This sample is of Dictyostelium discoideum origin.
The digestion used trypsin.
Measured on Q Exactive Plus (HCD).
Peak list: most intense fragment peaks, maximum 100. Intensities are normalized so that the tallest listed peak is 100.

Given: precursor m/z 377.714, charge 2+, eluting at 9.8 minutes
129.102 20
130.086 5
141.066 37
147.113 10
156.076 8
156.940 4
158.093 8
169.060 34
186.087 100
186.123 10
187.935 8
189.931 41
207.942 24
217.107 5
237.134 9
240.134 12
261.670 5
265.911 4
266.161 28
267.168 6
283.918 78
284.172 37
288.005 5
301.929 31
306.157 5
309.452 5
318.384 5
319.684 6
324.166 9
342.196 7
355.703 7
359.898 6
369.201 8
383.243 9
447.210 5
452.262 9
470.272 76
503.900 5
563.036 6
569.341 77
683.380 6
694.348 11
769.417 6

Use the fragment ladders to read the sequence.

The precursor is at m/z 377.714, its charge is 2+, and its neutral mass is 753.413 Da.

In the y series, reading runs from the C-terminus and begins at water plus a proton (19.018):
y1 147.113: +128.095 = K
y2 284.172: +137.059 = H
y3 383.243: +99.071 = V
y4 470.272: +87.029 = S
y5 569.341: +99.069 = V
y6 683.380: +114.039 = N
Between the last y ion and the whole peptide (MH+): 71.04 = A

We match the spectrum to ANVSVHK, calculated mass 753.413 Da.

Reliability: almost certain
Peak assignments:
129.10 y1-H2O
130.09 y1-NH3
147.11 y1
158.09 a2
169.06 b2-NH3
186.09 b2
237.13 int VH
266.16 y2-H2O
284.17 y2
306.16 int SVH-H2O
324.17 int SVH
342.20 y6++
369.20 prec-NH3++
383.24 y3
452.26 y4-H2O
470.27 y4
569.34 y5
683.38 y6